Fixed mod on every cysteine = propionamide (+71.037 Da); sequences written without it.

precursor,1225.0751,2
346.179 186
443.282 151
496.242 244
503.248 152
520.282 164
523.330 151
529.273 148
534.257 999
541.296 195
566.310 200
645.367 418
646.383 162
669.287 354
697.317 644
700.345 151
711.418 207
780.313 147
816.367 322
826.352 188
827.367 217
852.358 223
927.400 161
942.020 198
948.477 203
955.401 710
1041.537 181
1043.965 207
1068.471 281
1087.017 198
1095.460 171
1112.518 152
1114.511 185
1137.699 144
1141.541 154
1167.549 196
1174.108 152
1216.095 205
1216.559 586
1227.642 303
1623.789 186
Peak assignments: 346.18 = b3-H2O; 534.26 = y4; 645.37 = b6-H2O; 697.32 = y5; 826.35 = y6; 827.37 = y13-H2O++; 955.40 = y7; 1068.47 = y8; 1087.02 = y18++; 1167.55 = y9; 1216.56 = prec-NH3++; 1623.79 = b14
First choice: LYSLSVDNFNEVLEEYPMMR (probable)
Mods: none
Precursor error: +0.6 ppm
Intensity explained: 47%
Bonds covered: 7 of 19
Observed mass: 2448.136 Da

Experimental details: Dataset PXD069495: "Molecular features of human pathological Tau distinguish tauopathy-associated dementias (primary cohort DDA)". Sampled organism(s): Homo sapiens. Conditions of this sample: material: cerebral cortex; clinical group: Alzheimer disease; extract: sarkosyl-insoluble fraction. The protease used was trypsin. Measurements were performed with timsTOF Pro as the instrument.